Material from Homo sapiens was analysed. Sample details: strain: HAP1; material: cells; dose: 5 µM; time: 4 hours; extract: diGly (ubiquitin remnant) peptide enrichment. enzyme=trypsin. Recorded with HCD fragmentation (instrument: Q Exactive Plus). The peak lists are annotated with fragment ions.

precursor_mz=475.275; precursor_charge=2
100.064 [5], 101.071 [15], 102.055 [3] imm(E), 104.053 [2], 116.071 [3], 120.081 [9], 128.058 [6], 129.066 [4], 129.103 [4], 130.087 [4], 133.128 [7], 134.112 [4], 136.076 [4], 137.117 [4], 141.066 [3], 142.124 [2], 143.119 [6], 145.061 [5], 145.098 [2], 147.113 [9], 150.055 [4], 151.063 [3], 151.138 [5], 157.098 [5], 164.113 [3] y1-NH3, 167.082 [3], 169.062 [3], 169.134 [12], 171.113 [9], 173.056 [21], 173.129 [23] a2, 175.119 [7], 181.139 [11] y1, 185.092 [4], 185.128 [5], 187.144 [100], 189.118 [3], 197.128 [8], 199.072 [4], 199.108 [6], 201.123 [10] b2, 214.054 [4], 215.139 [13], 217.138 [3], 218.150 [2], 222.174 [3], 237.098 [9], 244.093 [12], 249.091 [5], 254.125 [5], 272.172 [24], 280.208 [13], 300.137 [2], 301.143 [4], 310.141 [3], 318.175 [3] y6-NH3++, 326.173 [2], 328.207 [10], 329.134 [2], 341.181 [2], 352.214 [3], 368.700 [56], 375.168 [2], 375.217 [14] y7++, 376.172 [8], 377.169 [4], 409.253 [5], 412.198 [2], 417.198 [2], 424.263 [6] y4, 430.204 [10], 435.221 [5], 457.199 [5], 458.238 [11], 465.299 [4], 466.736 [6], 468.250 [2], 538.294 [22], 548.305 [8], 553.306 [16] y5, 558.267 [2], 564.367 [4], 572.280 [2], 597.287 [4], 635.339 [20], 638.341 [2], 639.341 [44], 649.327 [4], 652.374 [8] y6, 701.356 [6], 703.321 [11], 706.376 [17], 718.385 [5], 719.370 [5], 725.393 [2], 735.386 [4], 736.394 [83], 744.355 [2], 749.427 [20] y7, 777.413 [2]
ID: TVPVEVGSR(+6) [75%]; else something unlisted [25%]